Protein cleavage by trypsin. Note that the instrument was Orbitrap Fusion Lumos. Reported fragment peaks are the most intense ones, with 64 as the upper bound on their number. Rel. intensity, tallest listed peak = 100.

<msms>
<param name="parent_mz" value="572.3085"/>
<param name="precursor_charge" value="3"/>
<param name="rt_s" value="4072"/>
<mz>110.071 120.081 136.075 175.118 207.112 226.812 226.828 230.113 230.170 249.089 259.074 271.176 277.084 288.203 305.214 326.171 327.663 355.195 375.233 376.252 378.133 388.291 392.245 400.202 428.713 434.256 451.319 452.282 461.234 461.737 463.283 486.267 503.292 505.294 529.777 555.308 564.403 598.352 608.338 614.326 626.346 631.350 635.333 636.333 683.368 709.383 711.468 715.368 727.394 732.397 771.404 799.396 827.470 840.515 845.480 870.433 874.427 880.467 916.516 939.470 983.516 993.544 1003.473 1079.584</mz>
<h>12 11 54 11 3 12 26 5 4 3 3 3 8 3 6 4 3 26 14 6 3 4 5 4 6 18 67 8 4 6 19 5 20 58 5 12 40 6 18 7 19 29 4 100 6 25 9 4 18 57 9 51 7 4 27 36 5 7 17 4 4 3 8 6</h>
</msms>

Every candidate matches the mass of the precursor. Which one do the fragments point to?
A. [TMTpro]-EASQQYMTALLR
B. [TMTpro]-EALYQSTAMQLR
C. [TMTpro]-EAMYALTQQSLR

C

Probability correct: 99%
Fragment ions:
* 175.12 = y1+
* 288.20 = y2+
* 375.23 = y3+
* 503.29 = y4+
* 631.35 = y5+
* 732.40 = y6+
* 845.48 = y7+
* 916.52 = y8+
* 1079.58 = y9+
* 434.26 = b1+
* 505.29 = b2+
* 636.33 = b3+
* 799.40 = b4+
* 870.43 = b5+
* 983.52 = b6+
* 271.18 = y2-NH3+
* 486.27 = y4-NH3+
* 614.33 = y5-NH3+
* 715.37 = y6-NH3+
* 827.47 = y7-H2O+
* 608.34 = a3+
* 771.40 = a4+
* 230.11 = int(TQ)
* 136.08 = imm. Y
* 305.21 = cleaved tag